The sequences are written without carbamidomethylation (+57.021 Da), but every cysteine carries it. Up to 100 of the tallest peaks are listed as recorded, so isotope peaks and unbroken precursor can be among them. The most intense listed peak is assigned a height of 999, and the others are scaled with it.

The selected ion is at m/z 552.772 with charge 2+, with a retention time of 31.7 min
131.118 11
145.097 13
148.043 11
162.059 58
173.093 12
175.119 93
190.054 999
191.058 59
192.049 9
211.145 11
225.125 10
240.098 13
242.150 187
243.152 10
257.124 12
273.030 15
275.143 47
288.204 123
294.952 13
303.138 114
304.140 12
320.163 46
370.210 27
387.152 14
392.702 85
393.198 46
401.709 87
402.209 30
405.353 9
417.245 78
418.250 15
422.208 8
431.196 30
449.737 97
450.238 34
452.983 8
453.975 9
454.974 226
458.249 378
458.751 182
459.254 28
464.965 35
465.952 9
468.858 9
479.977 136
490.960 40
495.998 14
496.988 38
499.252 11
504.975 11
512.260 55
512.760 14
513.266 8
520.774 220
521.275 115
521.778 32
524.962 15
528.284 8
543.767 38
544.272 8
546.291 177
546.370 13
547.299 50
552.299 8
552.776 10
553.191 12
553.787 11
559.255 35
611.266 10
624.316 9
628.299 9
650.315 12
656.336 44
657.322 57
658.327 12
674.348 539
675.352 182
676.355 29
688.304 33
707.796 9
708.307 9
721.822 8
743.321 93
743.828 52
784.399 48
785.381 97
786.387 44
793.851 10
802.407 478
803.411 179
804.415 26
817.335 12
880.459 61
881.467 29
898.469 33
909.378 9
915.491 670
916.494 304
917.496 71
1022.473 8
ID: [Acetyl]-M[Oxidation]IQQEEIR (prob. 99%)
Mods: acetylation on the N-terminus and oxidation on M1 | Elemental formula: C45H77N13O17S | Calculated monoisotopic mass: 1103.5281 Da | Matched intensity: 84% | Cleavages seen: 7 of 7 | Measured neutral mass: 1103.529 Da
Ion assignments:
162.059 a1
175.119 y1
190.054 b1
191.058 b1 13C
242.150 int IQ
243.152 int IQ 13C
257.124 int QQ
275.143 a2
288.204 y2
303.138 b2
304.140 b2 13C
370.210 int IQQ
387.152 int QEE
392.702 y6-18^2+
393.198 y6-17^2+
401.709 y6^2+
402.209 y6^2+ 13C
417.245 y3
418.250 y3 13C
431.196 b3
449.737 y7-17^2+
450.238 y7-17^2+ 13C
458.249 y7^2+
458.751 y7^2+ 13C
459.254 y7^2+ 13C2
499.252 int IQQE
520.774 parent-64^2+
521.275 parent-64^2+ 13C
521.778 parent-64^2+ 13C2
528.284 y4-18
543.767 parent-18^2+
544.272 parent-18^2+ 13C
546.291 y4
547.299 y4 13C
552.776 parent^2+
559.255 b4
656.336 y5-18
657.322 y5-17
658.327 y5-17 13C
674.348 y5
675.352 y5 13C
676.355 y5 13C2
688.304 b5
784.399 y6-18
785.381 y6-17
786.387 y6-17 13C
802.407 y6
803.411 y6 13C
804.415 y6 13C2
817.335 b6
898.469 y7-17
915.491 y7
916.494 y7 13C
917.496 y7 13C2

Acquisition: This one is from Homo sapiens. Proteolytic enzyme: trypsin. The spectra were recorded with HCD fragmentation.